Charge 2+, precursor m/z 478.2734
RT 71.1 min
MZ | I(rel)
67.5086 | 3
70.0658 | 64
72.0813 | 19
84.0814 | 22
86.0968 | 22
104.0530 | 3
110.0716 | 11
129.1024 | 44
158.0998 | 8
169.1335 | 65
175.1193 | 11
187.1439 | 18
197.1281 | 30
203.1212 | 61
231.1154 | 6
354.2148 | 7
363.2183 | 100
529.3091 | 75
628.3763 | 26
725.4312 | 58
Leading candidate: MVPVGTPVR (0.99)
PTMs: none; Chemical formula: C42H74N12O11S; Calculated monoisotopic mass: 954.5321 Da; Protein match: L,D-TPase catalytic domain-containing protein (PP_2320, Q88KH0); Species: Pseudomonas putida; Order not fixed by the main ion series: M1-V2, G5-V8
Identified fragments:
y7++	363.22
y5	529.31
internal VP-CO	169.13
imm(P)	70.07
a2	203.12
y7	725.43
internal VP	197.13
y6	628.38
imm(V)	72.08
y1	175.12
y3-NH3	354.21
b2	231.12
imm(M)	104.05

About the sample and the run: Sample: Pseudomonas putida KT2440. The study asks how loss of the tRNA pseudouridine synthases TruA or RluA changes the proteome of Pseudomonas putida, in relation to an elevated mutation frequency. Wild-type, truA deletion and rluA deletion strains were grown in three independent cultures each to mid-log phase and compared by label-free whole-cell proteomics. Conditions of this sample: strain: PaW85 (KT2440 isogenic); material: whole cells; genotype: wild type; medium: M9 glucose + casamino acids; time: mid-log phase. Protease for the digest: trypsin. Acquisition was done on LTQ Orbitrap XL.